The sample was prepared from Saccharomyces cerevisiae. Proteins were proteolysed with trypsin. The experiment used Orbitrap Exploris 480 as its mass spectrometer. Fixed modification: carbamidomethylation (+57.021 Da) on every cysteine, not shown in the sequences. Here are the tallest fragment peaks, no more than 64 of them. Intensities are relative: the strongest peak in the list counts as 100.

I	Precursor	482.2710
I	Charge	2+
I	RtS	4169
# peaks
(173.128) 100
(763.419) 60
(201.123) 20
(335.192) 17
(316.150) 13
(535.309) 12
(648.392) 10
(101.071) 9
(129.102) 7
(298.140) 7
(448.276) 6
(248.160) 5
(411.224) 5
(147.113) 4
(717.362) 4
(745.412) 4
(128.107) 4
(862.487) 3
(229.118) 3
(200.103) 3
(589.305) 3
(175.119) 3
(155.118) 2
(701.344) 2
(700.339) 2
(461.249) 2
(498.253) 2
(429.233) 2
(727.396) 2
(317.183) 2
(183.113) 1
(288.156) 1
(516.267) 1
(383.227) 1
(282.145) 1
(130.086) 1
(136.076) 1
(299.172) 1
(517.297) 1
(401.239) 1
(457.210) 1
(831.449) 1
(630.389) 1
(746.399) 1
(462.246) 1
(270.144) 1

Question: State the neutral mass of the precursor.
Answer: First m/z − 1.00728, then × 2: 962.527 Da.

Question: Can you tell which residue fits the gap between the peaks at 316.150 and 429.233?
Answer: The match is leucine or isoleucine (L/I): gap 113.083, residue mass 113.084.

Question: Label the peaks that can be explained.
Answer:
147.113	y1 +K
248.160	y2 +T
335.192	y3 +S
448.276	y4 +I
535.309	y5 +S
648.392	y6 +L
763.419	y7 +D
862.487	y8 +V
201.123	b2 +TV
316.150	b3 +D
429.233	b4 +L
516.267	b5 +S
129.102	y1-H2O
130.086	y1-NH3
317.183	y3-H2O
517.297	y5-H2O
745.412	y7-H2O
746.399	y7-NH3
183.113	b2-H2O
298.140	b3-H2O
411.224	b4-H2O
498.253	b5-H2O
173.128	a2
288.156	a3
401.239	a4
229.118	internal-DL

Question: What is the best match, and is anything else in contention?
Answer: TVDLSISTK
Confidence in the match: very high
Likely co-fragmented peptide: AQVNSLIQQNTAR, 3+, precursor 481.60. Ions: y1 175.119, b2 200.103, b3 299.172, y4 461.249, y5 589.305, y6 717.362